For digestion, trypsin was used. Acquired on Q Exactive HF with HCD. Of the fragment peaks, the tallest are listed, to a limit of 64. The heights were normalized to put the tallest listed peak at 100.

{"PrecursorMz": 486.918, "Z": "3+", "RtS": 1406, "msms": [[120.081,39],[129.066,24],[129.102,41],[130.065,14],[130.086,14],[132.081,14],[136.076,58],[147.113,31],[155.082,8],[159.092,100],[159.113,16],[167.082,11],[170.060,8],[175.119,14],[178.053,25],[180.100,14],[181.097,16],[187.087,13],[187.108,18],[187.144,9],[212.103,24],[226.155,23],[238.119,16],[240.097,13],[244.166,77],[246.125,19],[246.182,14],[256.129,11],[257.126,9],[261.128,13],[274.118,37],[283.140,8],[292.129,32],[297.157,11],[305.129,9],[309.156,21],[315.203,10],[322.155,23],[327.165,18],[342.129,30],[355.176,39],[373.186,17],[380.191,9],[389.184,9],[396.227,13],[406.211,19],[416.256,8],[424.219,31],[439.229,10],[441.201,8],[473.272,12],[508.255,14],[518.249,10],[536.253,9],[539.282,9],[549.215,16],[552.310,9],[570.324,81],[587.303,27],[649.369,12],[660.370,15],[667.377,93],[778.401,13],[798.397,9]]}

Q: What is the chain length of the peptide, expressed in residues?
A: It contains 13 residues.

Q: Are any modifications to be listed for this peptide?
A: None.

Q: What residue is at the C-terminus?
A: Residue: lysine (K).

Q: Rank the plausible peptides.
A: VSWYQQPPGTAPK, 99%

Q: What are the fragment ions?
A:
  147.113 y1
  244.166 y2
  315.203 y3
  473.272 y5
  570.324 y6
  667.377 y7
  187.108 b2
  373.186 b3
  536.253 b4
  129.102 y1-H2O
  130.086 y1-NH3
  226.155 y2-H2O
  552.310 y6-H2O
  649.369 y7-H2O
  355.176 b3-H2O
  159.113 a2
  508.255 a4
  155.082 internal PG
  238.119 internal PGT-H2O
  246.125 internal SW-CO
  256.129 internal PGT
  257.126 internal QQ
  274.118 internal SW
  292.129 internal YQ
  327.165 internal PGTA
  380.191 internal QPPG
  424.219 internal PPGTA
  136.076 immonium Y
  159.092 immonium W

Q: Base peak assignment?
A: m/z 159.092 = immonium W; the immonium ion of tryptophan.

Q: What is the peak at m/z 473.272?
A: Identity of m/z 473.272: y5 - the last 5 residues (GTAPK), charge 1+.

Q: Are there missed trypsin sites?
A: No.